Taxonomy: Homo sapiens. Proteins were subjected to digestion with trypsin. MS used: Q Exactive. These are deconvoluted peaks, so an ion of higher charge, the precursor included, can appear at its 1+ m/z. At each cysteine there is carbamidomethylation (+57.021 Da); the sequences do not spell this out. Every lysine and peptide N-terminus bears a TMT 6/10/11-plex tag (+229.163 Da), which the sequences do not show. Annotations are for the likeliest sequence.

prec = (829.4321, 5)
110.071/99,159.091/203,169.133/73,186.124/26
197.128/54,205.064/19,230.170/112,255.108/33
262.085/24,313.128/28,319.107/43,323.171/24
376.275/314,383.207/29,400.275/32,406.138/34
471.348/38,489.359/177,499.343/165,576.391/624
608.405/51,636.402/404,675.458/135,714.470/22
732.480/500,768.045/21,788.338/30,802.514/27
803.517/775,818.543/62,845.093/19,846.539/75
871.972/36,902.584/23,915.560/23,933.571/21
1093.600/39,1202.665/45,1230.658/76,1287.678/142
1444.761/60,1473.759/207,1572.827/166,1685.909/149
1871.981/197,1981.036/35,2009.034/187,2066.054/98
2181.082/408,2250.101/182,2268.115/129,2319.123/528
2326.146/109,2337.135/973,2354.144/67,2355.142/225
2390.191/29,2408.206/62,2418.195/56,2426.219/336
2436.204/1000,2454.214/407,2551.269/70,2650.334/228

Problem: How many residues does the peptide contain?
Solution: 35 residues.

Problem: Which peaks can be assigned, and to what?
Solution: y1 = 376.275, y2 = 489.359, y3 = 576.391, y4 = 675.458, y5 = 732.480, y6 = 803.517, y7 = 902.584, b2 = 400.275, b3 = 499.343, b4 = 636.402, b6 = 846.539, b7 = 933.571, b8 = 1093.600, b9 = 1230.658, b10 = 1287.678, b11 = 1473.759, b12 = 1572.827, b13 = 1685.909, b14²⁺ = 871.972, b15 = 1871.981, b16 = 2009.034, b17 = 2066.054, b18 = 2181.082, b19 = 2268.115, b20 = 2355.142, b21 = 2454.214, b22 = 2551.269, b23 = 2650.334, y5-H2O = 714.470, y10-H2O = 1202.665, b7-H2O = 915.560, b19-H2O = 2250.101, b20-H2O = 2337.135, b21-H2O = 2436.204, a3 = 471.348, a4 = 608.405, a6 = 818.543, a16 = 1981.036, a21 = 2426.219, internal VP-CO = 169.133, internal VP = 197.128, internal GM(ox) = 205.064, internal M(ox)N = 262.085, internal GM(ox)N = 319.107, internal PVW = 383.207, internal SGM(ox)N = 406.138, Imm-H = 110.071, Imm-W = 159.091, cleaved tag = 230.170

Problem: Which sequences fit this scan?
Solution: LGVHPLSCHGWVLGEHGDSSVPVWSGM(ox)NVAGVSLK
Match probability: 0.98

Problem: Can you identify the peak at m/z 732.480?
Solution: The signal at m/z 732.480 is annotated y5: the last 5 residues (GVSLK), charge 1+.